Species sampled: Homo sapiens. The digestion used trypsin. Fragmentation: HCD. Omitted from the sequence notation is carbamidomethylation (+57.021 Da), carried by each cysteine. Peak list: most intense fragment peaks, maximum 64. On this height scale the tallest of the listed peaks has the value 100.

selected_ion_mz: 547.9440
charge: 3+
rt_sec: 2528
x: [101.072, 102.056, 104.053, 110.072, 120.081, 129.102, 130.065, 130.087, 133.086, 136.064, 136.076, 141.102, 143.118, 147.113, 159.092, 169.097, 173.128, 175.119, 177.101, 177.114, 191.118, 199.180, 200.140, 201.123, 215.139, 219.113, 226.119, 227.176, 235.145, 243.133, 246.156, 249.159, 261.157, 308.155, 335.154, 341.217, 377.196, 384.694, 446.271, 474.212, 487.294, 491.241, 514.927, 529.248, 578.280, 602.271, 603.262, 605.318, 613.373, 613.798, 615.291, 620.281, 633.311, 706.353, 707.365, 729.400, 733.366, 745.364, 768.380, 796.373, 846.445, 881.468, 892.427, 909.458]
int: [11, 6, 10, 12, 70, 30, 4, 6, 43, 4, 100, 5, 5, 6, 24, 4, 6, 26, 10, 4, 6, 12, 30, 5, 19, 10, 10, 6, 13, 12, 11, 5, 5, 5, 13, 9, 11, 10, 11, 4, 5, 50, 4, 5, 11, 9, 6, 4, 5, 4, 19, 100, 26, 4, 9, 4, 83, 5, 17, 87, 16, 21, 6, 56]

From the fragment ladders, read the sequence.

A neutral mass of 1640.810 Da follows from the precursor at m/z 547.9440 with charge 3+.

For the y series, read from the C-terminus and start from water plus a proton (19.018):
y1 175.119: +156.101 = R
y2 246.156: +71.037 = A
y3 377.196: +131.040 = M
y4 491.241: +114.045 = N
y5 620.281: +129.040 = E
y6 733.366: +113.085 = L/I
y7 846.445: +113.079 = L/I
Subtracting the last y ion from MH+: 795.37 = a stretch that the mass alone does not identify

b ions: N-terminus first, starting mass one proton (1.007):
b(n) 633.311: +632.304 = a stretch that the mass alone does not identify
b(n) 796.373: +163.062 = Y
b(n) 909.458: +113.085 = L/I

So far the sequence reads {632.304}YLLENMAR, with masses in place of the unread parts. Read L as L or I.

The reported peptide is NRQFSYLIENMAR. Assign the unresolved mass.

NRQFS weighs 632.303, for the gap of 632.304.
Total: 1640.809 Da calculated, 1640.810 Da from the precursor.

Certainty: 99%
Labelled peaks: 136.076 [imm. Y], 620.281 [y5], 796.373 [b6], 733.366 [y6], 120.081 [imm. F], 909.458 [b7], 491.241 [y4], 633.311 [b5], 175.119 [y1], 881.468 [a7], 215.139 [int IE-CO], 768.380 [a6], 846.445 [y7], 243.133 [int IE], 199.180 [int LI-CO], 246.156 [y2], 377.196 [y3], 101.072 [imm. Q], 104.053 [imm. M], 602.271 [y5-H2O], 102.056 [imm. E], 892.427 [b7-NH3], 227.176 [int LI], 529.248 [b4-NH3], 308.155 [b5-H2O²⁺], 474.212 [y4-NH3], 605.318 [a5], 613.798 [y10-NH3²⁺]